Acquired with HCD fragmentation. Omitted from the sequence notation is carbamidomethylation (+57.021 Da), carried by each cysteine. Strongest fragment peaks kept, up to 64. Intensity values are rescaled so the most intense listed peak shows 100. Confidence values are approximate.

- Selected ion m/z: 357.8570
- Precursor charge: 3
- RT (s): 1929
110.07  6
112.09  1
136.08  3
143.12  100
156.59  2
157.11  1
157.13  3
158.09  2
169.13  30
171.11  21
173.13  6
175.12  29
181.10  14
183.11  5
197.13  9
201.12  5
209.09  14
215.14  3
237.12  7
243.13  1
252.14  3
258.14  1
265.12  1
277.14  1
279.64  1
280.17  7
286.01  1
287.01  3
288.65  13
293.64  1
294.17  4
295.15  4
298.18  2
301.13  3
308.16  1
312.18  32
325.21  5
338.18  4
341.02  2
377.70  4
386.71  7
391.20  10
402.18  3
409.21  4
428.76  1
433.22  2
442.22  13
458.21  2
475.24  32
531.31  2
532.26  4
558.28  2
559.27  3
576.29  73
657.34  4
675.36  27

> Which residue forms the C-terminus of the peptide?
R = arginine.

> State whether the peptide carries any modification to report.
No, nothing to report.

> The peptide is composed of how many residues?
It contains 9 residues.

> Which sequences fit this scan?
GLEPVTYHR - secure

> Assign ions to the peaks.
Imm-H 110.07 | Imm-R-NH3 112.09 | Imm-Y 136.08 | a2 143.12 | y2(2+) 156.59 | y1-H2O 157.11 | y1-NH3 158.09 | internal PV-CO 169.13 | b2 171.11 | internal VT-CO 173.13 | y1 175.12 | internal VT-H2O 183.11 | internal PV 197.13 | internal VT 201.12 | internal LE-CO 215.14 | internal TY-CO 237.12 | internal LE 243.13 | y6(3+) 258.14 | internal TY 265.12 | y4-H2O(2+) 279.64 | internal PVT-H2O 280.17 | y4(2+) 288.65 | y2-H2O 294.17 | y2-NH3 295.15 | internal PVT 298.18 | internal YH 301.13 | y2 312.18 | y5(2+) 338.18 | y6-H2O(2+) 377.70 | y6(2+) 386.71 | internal TYH 402.18 | y7-H2O(2+) 442.22 | y3-NH3 458.21 | y3 475.24 | y4-H2O 558.28 | y4-NH3 559.27 | y4 576.29 | y5-H2O 657.34 | y5 675.36